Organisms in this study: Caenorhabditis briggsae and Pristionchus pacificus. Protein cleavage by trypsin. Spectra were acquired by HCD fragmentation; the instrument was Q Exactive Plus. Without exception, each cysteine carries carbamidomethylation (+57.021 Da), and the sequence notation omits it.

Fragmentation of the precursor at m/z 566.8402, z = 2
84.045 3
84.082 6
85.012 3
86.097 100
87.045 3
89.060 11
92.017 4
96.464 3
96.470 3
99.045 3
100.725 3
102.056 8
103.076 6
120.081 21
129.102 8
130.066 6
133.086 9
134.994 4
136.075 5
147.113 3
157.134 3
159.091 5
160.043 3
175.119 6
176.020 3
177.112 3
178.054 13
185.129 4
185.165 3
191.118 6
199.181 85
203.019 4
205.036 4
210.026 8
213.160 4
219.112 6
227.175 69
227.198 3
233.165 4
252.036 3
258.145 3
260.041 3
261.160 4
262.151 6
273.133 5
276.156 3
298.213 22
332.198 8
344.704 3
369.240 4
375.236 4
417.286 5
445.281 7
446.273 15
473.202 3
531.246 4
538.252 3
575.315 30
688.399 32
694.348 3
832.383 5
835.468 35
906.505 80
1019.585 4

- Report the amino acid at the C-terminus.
  That is arginine (R).

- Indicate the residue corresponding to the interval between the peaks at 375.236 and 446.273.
  Observed difference: 71.037. Matching residue: alanine (A). Residue mass: 71.037.

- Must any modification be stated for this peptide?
  No, none to report.

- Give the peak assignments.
  175.119 is y1 +R, 262.151 is y2 +S, 375.236 is y3 +I, 446.273 is y4 +A, 575.315 is y5 +E, 688.399 is y6 +I, 344.704 is y6^2, 835.468 is y7 +F, 906.505 is y8 +A, 1019.585 is y9 +L, 227.175 is b2 +LL, 298.213 is b3 +A, 445.281 is b4 +F, 199.181 is a2, 417.286 is a4, 157.134 is int(LA-28), 185.129 is int(LA), 191.118 is int(AF-28), 219.112 is int(AF), 233.165 is int(FI-28), 261.160 is int(FI), 332.198 is int(LAF), 84.045 is immonium E-18, 86.097 is immonium L/I, 102.056 is immonium E, 120.081 is immonium F

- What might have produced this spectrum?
  LLAFIEAISR
Match confidence: 99%
Competing matches: none

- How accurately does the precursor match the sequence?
  m/z (calc) = 566.8399; error = +0.6 ppm.

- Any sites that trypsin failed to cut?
  Zero missed sites.

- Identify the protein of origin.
  Dynein heavy chain, cytoplasmic (WBGene00100756, A0A2A6BMW6, Pristionchus pacificus), residues 372 to 381.